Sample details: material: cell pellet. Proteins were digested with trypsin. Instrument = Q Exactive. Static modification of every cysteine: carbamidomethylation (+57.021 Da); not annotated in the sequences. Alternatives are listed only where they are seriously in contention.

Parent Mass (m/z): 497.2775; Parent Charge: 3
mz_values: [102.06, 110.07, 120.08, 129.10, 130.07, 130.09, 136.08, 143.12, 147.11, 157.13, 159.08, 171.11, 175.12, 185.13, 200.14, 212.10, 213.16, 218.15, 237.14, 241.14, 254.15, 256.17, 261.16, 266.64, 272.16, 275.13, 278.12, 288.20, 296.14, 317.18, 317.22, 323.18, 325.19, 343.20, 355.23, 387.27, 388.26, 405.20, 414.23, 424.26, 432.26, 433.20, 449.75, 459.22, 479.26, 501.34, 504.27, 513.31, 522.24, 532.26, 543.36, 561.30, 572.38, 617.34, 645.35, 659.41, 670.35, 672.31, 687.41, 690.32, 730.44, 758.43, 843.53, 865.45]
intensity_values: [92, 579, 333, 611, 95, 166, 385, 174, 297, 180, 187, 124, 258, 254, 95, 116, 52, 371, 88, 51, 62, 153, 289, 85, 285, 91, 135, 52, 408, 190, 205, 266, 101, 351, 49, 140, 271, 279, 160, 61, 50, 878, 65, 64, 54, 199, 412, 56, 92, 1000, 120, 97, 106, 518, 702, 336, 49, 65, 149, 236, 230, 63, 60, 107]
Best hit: EFRAEGLGSGVIVR (90%)
Mods: none
Molecular formula: C65H108N20O20
Error: +3.9 ppm
Share of listed intensity explained: 10%
Protein match: Do family serine endopeptidase (FUT82_02860, A0A0B7GXS8)
Protein positions: 117-130
Neutral mass: 1488.811 Da
Residues whose order the peaks leave open: E1-G6, G8-S9, G10-V11, I12-V13
Peak labels: y1 (175.12); y3 (387.27); y5 (543.36); y7 (687.41); b6 (690.32); b6-H2O (672.31); a1 (102.06); immonium F (120.08)
Probably co-isolated: SAHHVLLASALAVAK, 3+, precursor 496.63. Ions: y1 (147.11); b2 (159.08); y2 (218.15); b3 (296.14); y3 (317.22); y4 (388.26); b4 (433.20); y5 (501.34); b5 (532.26); y6 (572.38); b6 (645.35); y7 (659.41); y8 (730.44); b7 (758.43); y9 (843.53)